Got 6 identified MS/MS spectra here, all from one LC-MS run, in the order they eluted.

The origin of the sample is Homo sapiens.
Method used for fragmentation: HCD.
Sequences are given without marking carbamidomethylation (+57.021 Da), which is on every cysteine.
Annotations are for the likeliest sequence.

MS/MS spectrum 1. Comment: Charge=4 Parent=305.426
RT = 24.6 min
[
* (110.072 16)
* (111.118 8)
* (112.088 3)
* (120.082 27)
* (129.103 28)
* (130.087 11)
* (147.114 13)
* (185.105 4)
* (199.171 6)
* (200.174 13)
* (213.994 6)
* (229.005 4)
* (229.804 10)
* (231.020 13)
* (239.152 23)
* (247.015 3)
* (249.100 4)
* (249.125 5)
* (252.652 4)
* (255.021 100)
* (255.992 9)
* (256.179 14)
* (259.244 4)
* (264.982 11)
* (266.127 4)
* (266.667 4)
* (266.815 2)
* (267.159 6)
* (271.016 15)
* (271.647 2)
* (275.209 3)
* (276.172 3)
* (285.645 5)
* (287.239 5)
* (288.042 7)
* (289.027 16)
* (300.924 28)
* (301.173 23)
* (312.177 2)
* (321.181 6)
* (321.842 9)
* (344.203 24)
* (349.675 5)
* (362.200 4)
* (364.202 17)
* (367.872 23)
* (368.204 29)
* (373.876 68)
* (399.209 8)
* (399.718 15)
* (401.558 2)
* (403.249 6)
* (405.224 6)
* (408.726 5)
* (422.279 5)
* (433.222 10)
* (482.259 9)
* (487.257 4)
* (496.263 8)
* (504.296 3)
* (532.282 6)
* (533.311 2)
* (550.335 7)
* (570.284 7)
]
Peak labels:
y1 147.114
y2 275.209
y3 422.279
y4 550.335
y5 2+ 344.203
y5 3+ 229.804
y6 2+ 408.726
y7 2+ 482.259
y7 3+ 321.842
y8 3+ 373.876
b2 256.179
b3 403.249
b6 2+ 399.209
y1-H2O 129.103
y1-NH3 130.087
y4-NH3 533.311
y4-NH3 2+ 267.159
y6-H2O 2+ 399.718
b2-NH3 239.152
prec-H2O 4+ 300.924
prec-NH3 4+ 301.173
int(HQ) 266.127
int(FK) 276.172
int(RFE) 433.222
int(RFEH) 570.284
imm H 110.072
imm R-NH3 112.088
imm F 120.082
Top candidate: VRFEHQFKK
Match probability: 0.99
Chemical formula: C57H87N17O13; Share of listed intensity explained: 52%; Protein's organism: Homo sapiens

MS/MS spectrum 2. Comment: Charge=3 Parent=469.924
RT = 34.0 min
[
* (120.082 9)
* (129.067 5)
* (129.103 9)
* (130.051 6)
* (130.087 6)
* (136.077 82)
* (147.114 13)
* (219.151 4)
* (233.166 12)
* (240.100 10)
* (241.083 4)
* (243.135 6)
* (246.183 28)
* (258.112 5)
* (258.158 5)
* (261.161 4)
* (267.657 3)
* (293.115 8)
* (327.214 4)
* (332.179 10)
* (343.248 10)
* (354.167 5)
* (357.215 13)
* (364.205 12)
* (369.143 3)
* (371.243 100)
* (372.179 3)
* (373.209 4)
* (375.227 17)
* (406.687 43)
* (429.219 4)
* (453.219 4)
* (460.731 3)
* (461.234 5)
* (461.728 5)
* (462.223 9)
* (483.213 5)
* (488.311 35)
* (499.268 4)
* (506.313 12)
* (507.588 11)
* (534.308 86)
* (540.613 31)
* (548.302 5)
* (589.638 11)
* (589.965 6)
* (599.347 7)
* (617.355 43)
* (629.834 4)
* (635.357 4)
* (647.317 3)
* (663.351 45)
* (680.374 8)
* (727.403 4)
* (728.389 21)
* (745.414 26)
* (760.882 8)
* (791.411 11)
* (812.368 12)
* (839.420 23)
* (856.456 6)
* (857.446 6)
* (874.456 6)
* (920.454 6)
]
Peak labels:
y1 147.114
y2 246.183
y3 375.227
y4 488.311
y5 617.355
y6 745.414
y6 2+ 373.209
y7 874.456
b2 258.158
b3 371.243
b4 534.308
b4 2+ 267.657
b5 663.351
b5 2+ 332.179
b6 791.411
b7 920.454
b7 2+ 460.731
y1-H2O 129.103
y1-NH3 130.087
y3-H2O 357.215
y5-H2O 599.347
y6-H2O 727.403
y6-NH3 728.389
y6-H2O 2+ 364.205
y7-NH3 2+ 429.219
a3 343.248
a4 506.313
a5 635.357
int(EQ-H2O) 240.100
int(EI) 243.135
int(EQ) 258.112
int(YE) 293.115
int(EIE-H2O) 354.167
int(EIE) 372.179
imm Y 136.077
Top candidate: RTLYEQEIEVK
Match probability: 0.99
Chemical formula: C62H102N16O21; Share of listed intensity explained: 72%; Protein's organism: Homo sapiens

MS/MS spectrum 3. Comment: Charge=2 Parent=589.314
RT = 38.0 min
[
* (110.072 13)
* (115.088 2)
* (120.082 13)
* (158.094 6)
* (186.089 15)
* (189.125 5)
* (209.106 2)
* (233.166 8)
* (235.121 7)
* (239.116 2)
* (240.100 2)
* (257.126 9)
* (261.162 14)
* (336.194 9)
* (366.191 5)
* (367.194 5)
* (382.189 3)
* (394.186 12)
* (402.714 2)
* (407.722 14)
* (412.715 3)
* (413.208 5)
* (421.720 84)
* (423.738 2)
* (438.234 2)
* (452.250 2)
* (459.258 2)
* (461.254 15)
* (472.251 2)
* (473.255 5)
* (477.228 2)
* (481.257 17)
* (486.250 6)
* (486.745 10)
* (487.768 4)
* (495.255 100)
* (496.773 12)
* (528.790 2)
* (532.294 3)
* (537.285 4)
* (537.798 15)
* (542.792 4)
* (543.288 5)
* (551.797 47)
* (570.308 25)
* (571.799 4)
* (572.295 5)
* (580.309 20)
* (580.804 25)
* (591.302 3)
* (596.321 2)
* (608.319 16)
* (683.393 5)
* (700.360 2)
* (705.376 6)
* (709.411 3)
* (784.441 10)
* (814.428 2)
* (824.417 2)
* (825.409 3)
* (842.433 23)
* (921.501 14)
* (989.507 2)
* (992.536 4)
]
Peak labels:
y2 189.125
y3 336.194
y4 473.255
y5 570.308
y6 683.393
y7 784.441
y8 921.501
y8 2+ 461.254
y9 992.536
y9 2+ 496.773
y10 2+ 532.294
b2 186.089
b3 257.126
b4 394.186
b6 608.319
b7 705.376
b8 842.433
b8 2+ 421.720
b9 989.507
b9 2+ 495.255
b10 2+ 551.797
y8-H2O 2+ 452.250
y9-H2O 2+ 487.768
b3-H2O 239.116
b3-NH3 240.100
b5-H2O 477.228
b8-H2O 824.417
b8-NH3 825.409
b8-H2O 2+ 412.715
b8-NH3 2+ 413.208
b9-H2O 2+ 486.250
b9-NH3 2+ 486.745
b10-H2O 2+ 542.792
b10-NH3 2+ 543.288
a2 158.094
a4 366.191
prec-H2O 2+ 580.309
prec-NH3 2+ 580.804
int(AH) 209.106
int(FL-CO) 233.166
int(PH) 235.121
int(FL) 261.162
int(PHF) 382.189
imm H 110.072
imm F 120.082
Top candidate: NAAHTLPHFLG
Match probability: 0.99
Chemical formula: C54H80N16O14; Share of listed intensity explained: 87%; Protein's organism: Homo sapiens

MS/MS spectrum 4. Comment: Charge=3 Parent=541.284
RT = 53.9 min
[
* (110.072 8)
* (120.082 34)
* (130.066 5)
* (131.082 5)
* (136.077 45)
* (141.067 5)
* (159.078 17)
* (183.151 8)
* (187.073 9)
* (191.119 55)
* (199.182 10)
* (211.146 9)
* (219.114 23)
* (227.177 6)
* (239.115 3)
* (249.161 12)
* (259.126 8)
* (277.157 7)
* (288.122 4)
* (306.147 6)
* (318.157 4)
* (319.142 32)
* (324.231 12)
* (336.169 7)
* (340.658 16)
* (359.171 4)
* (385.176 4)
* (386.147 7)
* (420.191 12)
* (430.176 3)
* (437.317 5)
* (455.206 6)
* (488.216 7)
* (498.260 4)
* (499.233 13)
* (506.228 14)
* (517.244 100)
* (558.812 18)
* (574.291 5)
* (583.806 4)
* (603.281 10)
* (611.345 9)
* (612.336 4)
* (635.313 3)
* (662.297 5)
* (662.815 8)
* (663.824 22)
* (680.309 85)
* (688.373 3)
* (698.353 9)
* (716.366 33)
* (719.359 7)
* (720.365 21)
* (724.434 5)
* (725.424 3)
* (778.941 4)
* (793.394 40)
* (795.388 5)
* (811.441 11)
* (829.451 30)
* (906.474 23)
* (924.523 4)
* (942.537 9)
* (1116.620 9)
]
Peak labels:
y2 319.142
y3 420.191
y4 517.244
y4 2+ 259.126
y5 680.309
y5 2+ 340.658
y6 793.394
y7 906.474
y9 1116.620
y9 2+ 558.812
b2 219.114
b3 306.147
b5 506.228
b6 603.281
b7 716.366
b8 829.451
b9 942.537
y4-H2O 499.233
y5-H2O 662.297
b4-H2O 359.171
b5-H2O 488.216
b7-H2O 698.353
b8-H2O 811.441
b9-H2O 924.523
a2 191.119
a7 688.373
int(SA-CO) 131.082
int(SA-H2O) 141.067
int(SA) 159.078
int(PL-CO) 183.151
int(LL-CO) 199.182
int(PL) 211.146
int(LL) 227.177
int(TH) 239.115
int(IY-CO) 249.161
int(IY) 277.157
int(SAE) 288.122
int(PTH-H2O) 318.157
int(PLL) 324.231
int(PTH) 336.169
int(SAEP) 385.176
int(PLLI) 437.317
imm H 110.072
imm F 120.082
imm Y 136.077
Top candidate: AFSAEPLLIYPTHY
Match probability: 0.99
Chemical formula: C79H112N16O21; Share of listed intensity explained: 85%; Protein's organism: Homo sapiens

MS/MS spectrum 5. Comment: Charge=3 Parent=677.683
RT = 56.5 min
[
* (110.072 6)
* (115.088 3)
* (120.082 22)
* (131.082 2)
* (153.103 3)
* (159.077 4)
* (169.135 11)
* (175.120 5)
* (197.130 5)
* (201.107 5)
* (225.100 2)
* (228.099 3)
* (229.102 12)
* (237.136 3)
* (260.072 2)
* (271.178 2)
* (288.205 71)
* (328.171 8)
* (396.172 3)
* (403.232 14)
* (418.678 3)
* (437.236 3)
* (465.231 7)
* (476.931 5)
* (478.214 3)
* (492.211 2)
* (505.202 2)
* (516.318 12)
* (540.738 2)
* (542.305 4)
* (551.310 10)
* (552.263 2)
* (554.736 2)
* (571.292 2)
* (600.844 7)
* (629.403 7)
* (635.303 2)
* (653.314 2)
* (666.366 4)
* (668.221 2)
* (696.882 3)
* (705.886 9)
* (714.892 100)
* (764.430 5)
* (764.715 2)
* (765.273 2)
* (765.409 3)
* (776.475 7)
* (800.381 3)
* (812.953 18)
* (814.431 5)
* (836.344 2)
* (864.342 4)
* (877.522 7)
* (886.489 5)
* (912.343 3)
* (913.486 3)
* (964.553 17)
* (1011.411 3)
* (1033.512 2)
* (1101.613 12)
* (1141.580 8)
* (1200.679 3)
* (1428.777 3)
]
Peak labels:
y1 175.120
y2 288.205
y3 403.232
y4 516.318
y5 629.403
y6 776.475
y7 877.522
y8 964.553
y9 1101.613
y9 2+ 551.310
y10 1200.679
y10 2+ 600.844
y11 2+ 666.366
y12 1428.777
y12 2+ 714.892
y13 2+ 764.430
y14 2+ 812.953
y15 2+ 886.489
b2 260.072
y2-NH3 271.178
y9-H2O 2+ 542.305
y12-H2O 2+ 705.886
int(PV-CO) 169.135
int(PV) 197.130
int(PM-CO) 201.107
int(HS) 225.100
int(PM) 229.102
int(VH) 237.136
int(VPM) 328.171
int(PMVH) 465.231
int(PMVHS) 552.263
int(PMVHST) 653.314
imm H 110.072
imm F 120.082
Top candidate: [Acetyl]-GCFPVPMVHSTFLIDLR
Match probability: 0.99
Chemical formula: C93H143N23O24S2; Share of listed intensity explained: 83%; Protein's organism: Homo sapiens

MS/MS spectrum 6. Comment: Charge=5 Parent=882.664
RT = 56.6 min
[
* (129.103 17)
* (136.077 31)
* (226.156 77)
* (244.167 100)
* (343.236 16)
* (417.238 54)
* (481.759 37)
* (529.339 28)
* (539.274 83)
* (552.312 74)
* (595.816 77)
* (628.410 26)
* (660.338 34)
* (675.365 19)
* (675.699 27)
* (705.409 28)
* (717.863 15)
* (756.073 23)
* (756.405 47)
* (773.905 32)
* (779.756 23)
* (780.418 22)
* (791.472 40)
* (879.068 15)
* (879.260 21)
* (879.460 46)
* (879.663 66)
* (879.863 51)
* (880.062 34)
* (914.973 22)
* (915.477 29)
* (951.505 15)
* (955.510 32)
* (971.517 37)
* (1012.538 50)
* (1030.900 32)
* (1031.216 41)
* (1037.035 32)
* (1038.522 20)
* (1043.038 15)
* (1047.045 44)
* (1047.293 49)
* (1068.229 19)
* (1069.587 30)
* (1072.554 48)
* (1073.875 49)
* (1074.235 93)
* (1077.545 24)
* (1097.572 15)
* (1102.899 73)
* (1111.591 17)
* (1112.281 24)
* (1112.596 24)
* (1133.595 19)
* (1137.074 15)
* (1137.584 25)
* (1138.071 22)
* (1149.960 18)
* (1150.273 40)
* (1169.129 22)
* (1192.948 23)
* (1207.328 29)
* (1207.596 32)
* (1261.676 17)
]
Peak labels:
y2 244.167
y3 343.236
y5 529.339
y6 628.410
y7 791.472
y10 2+ 552.312
y16 2+ 914.973
y17 2+ 971.517
y18 2+ 1037.035
y19 2+ 1072.554
y20 2+ 1137.074
y29 3+ 1111.591
y31 3+ 1192.948
b2 226.156
b6 705.409
b7 2+ 417.238
b8 2+ 481.759
b9 1077.545
b9 2+ 539.274
b10 2+ 595.816
b11 2+ 660.338
b13 2+ 773.905
b17 2+ 1012.538
b17 3+ 675.365
b19 2+ 1133.595
b19 3+ 756.073
b20 2+ 1169.129
b20 3+ 779.756
b24 3+ 951.505
b28 3+ 1102.899
y1-H2O 129.103
prec-H2O 5+ 879.068
prec-NH3 5+ 879.260
imm Y 136.077
b17 3+ iso1 675.699
b19 3+ iso1 756.405
prec-NH3 5+ iso1 879.460
prec-NH3 5+ iso2 879.663
prec-NH3 5+ iso3 879.863
y16 2+ iso1 915.477
y20 2+ iso1 1137.584
Top candidate: KPHQTLQEDIENLIHVQIEAMIDRPPMEPSQYVSVVPK
Match probability: 0.99
Chemical formula: C195H314N52O60S2; Share of listed intensity explained: 68%; Protein's organism: Homo sapiens